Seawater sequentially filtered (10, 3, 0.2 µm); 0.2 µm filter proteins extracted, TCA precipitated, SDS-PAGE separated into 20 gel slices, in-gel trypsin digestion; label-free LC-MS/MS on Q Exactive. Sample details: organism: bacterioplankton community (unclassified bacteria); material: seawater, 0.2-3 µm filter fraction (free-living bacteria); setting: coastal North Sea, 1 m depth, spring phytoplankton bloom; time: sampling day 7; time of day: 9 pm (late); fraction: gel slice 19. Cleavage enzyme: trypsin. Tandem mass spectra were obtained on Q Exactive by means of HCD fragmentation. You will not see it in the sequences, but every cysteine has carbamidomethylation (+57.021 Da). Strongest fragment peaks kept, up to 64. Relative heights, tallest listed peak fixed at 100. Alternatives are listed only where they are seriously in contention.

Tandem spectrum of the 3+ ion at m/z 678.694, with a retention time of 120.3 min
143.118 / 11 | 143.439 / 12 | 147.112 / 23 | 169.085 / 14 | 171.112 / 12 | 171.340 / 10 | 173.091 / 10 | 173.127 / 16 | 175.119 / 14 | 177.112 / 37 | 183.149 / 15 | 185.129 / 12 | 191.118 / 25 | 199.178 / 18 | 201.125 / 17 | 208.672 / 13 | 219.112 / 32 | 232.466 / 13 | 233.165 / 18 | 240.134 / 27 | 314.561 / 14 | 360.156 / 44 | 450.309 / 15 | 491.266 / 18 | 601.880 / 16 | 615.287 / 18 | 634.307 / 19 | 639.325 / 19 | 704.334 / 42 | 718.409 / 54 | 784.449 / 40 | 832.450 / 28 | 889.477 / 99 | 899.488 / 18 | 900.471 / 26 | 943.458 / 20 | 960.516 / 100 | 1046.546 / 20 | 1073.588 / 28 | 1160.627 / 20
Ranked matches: {"FAAGSAAGALGSLAGNPFDVLK": "probable"}
Modifications: none
Share of listed intensity explained: 61%
Bond coverage: 9 of 21
Observed mass: 2033.060 Da
Order not shown by the fragments: F1-A2, A3-A9, L10-G11, P17-L21
Ion assignments:
int LG-CO 143.118
y1 147.112
int LG 171.112
int SL-CO 173.127
int AL 185.129
a2 191.118
int SL 201.125
b2 219.112
int PFD 360.156
b8-H2O 615.287
b9 704.334
y6 718.409
y7 832.450
y8 889.477
y20-H2O(2+) 899.488
b12-H2O 943.458
y9 960.516
y10 1073.588
y11 1160.627